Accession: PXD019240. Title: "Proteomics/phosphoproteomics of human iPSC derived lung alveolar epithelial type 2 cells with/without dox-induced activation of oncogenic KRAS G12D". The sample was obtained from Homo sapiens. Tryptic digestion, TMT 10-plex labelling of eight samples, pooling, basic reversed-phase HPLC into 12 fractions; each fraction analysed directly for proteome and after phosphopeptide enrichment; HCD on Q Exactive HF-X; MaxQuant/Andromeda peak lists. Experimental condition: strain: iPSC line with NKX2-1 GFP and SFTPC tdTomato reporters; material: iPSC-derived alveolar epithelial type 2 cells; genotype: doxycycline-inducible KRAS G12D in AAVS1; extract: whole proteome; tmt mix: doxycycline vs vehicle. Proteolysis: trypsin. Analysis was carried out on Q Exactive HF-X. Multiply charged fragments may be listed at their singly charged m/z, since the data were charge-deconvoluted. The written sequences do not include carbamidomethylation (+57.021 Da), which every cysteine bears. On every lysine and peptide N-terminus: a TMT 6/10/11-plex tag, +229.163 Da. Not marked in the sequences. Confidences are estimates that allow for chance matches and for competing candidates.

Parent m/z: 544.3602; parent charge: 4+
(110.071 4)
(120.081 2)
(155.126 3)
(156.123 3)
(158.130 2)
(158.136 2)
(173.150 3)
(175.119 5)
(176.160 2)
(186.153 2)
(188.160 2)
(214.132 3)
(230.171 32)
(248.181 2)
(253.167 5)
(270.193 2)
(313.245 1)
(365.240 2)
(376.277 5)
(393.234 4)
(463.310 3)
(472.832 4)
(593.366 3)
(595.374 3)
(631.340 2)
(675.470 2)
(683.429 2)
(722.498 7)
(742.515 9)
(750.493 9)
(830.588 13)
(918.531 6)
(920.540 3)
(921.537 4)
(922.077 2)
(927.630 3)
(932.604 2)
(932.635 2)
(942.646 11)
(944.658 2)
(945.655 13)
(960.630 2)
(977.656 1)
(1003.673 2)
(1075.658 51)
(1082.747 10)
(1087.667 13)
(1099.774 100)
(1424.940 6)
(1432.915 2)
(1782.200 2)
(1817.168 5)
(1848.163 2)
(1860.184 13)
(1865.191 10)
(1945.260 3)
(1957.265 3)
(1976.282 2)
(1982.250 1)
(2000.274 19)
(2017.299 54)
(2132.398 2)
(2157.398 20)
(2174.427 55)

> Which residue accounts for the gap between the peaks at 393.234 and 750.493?
Difference 357.259, in line with lysine (K) with a TMT 6/10/11-plex tag (residue mass 357.258).

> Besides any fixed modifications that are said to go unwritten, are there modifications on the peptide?
No.

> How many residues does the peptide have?
It contains 10 residues.

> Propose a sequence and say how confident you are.
YKPLDLRPKK
Assignment confidence: 99%
Close rivals: n/a

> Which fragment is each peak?
tag ion 230.171; a1 365.240; y1 376.277; b1 393.234; internal-KPLD 683.429; a2 722.498; b2 750.493; y3 830.588; a4 932.635; b4 960.630; b5 1075.658; y5-NH3 1082.747; y5 1099.774; y8 1424.940; y9 1782.200; prec 2174.427

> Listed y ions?
y1, y3, y5, y8 and y9.

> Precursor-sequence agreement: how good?
m/z (calc) = 544.3603; error = -0.2 ppm.